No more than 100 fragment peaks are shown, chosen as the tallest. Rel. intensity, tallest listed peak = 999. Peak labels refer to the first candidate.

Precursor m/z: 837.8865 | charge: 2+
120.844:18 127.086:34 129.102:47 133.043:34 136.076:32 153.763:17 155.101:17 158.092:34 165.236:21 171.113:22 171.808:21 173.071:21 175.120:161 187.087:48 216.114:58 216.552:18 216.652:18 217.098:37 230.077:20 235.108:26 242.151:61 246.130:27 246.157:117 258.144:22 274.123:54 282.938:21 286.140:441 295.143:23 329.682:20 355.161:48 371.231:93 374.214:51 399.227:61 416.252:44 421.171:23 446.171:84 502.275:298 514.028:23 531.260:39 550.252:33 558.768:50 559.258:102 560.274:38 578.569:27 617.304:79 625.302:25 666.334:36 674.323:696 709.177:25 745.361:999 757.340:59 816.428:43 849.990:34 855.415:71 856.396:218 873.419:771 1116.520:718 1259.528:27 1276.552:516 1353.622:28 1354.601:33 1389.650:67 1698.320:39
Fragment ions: no assignments
Ranking: unidentified

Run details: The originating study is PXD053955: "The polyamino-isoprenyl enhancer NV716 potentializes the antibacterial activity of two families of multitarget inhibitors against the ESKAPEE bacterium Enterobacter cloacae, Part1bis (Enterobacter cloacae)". Derived from Enterobacter cloacae. The sample: strain: ATCC 23355; material: cell lysate; extract: streptavidin enrichment of click-labelled proteins. Digested with trypsin. These spectra were measured on Q Exactive Plus. Where isotope peaks gave a fragment's charge, it was converted to its singly charged m/z.